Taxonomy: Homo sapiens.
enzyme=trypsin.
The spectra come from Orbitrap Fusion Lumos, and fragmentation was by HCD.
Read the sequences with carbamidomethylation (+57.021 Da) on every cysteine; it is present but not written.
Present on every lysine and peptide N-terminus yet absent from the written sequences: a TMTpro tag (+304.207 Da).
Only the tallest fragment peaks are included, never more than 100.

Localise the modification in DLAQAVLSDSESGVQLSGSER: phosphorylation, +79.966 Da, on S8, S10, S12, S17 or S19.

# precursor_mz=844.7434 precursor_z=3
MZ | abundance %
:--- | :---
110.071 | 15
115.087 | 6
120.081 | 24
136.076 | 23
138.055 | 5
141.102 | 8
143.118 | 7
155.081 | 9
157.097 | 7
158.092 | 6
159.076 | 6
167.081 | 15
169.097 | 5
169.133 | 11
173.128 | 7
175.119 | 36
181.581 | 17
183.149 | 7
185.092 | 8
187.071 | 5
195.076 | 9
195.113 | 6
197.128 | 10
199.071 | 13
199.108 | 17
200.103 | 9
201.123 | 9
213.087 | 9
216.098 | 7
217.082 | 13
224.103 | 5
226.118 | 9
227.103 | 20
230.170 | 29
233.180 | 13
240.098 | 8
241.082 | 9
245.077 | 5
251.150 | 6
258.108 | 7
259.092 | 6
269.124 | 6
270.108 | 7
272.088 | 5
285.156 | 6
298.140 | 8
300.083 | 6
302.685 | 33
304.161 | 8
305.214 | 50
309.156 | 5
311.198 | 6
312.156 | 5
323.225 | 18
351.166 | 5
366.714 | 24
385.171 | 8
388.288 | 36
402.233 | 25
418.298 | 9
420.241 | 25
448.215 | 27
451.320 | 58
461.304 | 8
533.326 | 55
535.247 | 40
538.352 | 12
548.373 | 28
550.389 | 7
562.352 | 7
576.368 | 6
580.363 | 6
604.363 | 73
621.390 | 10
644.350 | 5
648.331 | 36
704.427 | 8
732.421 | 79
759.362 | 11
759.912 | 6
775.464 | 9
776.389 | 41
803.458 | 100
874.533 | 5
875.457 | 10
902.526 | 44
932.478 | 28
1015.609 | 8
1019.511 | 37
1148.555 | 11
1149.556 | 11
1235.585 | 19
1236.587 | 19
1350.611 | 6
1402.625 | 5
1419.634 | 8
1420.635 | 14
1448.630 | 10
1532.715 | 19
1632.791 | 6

The site is S8, that is, DLAQAVLS(ph)DSESGVQLSGSER. The modification must be on S8, not on S10, to fit y12 at 1235.585 and y13 at 1350.611. Take y10 at 1019.511, y11 at 1148.555 and y12 at 1235.585: this evidence fits S8 and not S12. y5 at 535.247, y7 at 776.389 and y10 at 1019.511 can be explained by S8 but not by S17.

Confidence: secure
Identified fragments: 157.097 [int GV] | 158.092 [y1-NH3] | 173.128 [int LS-CO] | 175.119 [y1] | 199.071 [int SE-H2O] | 200.103 [int AQ] | 201.123 [int LS] | 216.098 [y4-NH3++] | 217.082 [int SE] | 285.156 [int GVQ] | 304.161 [y2] | 305.214 [intact tag] | 420.241 [b1] | 448.215 [y4] | 533.326 [b2] | 535.247 [y5] | 576.368 [a3] | 604.363 [b3] | 648.331 [y6] | 704.427 [a4] | 732.421 [b4] | 759.362 [y7-NH3] | 775.464 [a5] | 776.389 [y7] | 803.458 [b5] | 874.533 [a6] | 875.457 [y8] | 902.526 [b6] | 932.478 [y9] | 1015.609 [b7] | 1019.511 [y10] | 1148.555 [y11] | 1149.556 [y11 M+1] | 1235.585 [y12] | 1236.587 [y12 M+1] | 1350.611 [y13] | 1419.634 [y14-H3PO4] | 1420.635 [y14-H3PO4 M+1] | 1532.715 [y15-H3PO4]